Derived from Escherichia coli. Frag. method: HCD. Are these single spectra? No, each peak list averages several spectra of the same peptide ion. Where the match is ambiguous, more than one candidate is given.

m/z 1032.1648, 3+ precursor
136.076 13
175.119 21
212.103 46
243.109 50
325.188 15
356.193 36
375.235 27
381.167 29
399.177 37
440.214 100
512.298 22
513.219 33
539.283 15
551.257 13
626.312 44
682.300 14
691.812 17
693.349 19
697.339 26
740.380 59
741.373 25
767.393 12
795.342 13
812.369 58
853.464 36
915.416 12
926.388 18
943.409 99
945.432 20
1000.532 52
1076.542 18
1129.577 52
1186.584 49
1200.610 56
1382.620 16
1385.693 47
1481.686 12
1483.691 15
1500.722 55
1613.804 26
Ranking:
- NFHNLADMPNIDVIDGQAEFINNHSLR | very strong, 99%
PTMs: none | Elemental formula: C134H204N40O43S | Calculated monoisotopic mass: 3093.4727 Da | Bond coverage: 17 of 26 | Protein match: Probable pyridine nucleotide-disulfide oxidoreductase RclA (rclA, P77212) | Residues: 82-108 | Species: Escherichia coli | Residues whose order the peaks leave open: N1-H3, L5-A6, P9-D12, G16-Q17, S25-L26
Ion assignments:
175.12,y1
212.10,internal-PN
325.19,internal-PNI
375.24,y3
381.17,b3-H2O
399.18,b3
440.21,internal-PNID
512.30,y4
513.22,b4
539.28,internal-PNIDV
691.81,b12^2+
693.35,y12^2+
697.34,b6
740.38,y6
741.37,y6 isotope
795.34,b7-NH3
812.37,b7
853.46,y7
915.42,a8
926.39,b8-NH3
943.41,b8
1000.53,y8
1076.54,y19^2+
1129.58,y9
1200.61,y10
1382.62,b12
1385.69,y12
1481.69,b13
1483.69,y13-NH3
1500.72,y13
1613.80,y14